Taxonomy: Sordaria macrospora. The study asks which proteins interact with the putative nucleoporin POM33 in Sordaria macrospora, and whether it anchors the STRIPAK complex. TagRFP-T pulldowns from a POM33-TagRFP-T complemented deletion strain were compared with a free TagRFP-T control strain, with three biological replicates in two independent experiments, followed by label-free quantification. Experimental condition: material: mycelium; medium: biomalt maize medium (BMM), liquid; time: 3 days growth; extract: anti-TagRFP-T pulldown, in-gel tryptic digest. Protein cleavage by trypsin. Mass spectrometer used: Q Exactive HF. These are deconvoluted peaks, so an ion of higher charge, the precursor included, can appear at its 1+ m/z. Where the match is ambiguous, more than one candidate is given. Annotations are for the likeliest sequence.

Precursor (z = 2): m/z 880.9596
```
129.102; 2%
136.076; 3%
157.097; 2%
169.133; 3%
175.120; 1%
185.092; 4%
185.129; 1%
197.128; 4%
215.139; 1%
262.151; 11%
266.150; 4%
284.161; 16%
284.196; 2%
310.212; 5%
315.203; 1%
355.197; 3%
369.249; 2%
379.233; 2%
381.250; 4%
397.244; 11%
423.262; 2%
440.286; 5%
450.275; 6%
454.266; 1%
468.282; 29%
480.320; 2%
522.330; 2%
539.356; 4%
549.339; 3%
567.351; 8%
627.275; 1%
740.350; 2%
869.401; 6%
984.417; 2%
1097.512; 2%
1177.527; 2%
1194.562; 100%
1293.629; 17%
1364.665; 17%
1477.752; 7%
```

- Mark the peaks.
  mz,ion
175.120,y1 +R
262.151,y2 +S
627.275,y5 +SYD
740.350,y6 +I
869.401,y7 +E
984.417,y8 +D
1097.512,y9 +I
1194.562,y10 +P
1293.629,y11 +V
1364.665,y12 +A
1477.752,y13 +L
185.092,b2 +SP
284.161,b3 +V
397.244,b4 +L
468.282,b5 +A
567.351,b6 +V
1177.527,y10-NH3
266.150,b3-H2O
379.233,b4-H2O
450.275,b5-H2O
549.339,b6-H2O
157.097,a2
369.249,a4
440.286,a5
539.356,a6
169.133,int PV-CO
185.129,int LA
197.128,int PV
284.196,int VLA
310.212,int PVL
381.250,int PVLA
480.320,int PVLAV
136.076,imm(Y)

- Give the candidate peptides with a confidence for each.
  SPVLAVPIDEISYDSR
Confidence: very high, 99%

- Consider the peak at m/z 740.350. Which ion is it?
  m/z 740.350 is labelled y6, which refers to the last 6 residues (ISYDSR), charge 1+.

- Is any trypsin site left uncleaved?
  None present.

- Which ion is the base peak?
  mz=1194.562; ion=y10; description=the last 10 residues (PIDEISYDSR), charge 1+

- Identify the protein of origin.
  Amidase domain-containing protein (SMACR_08859, A0A8S8ZGT9), residues 582 to 597.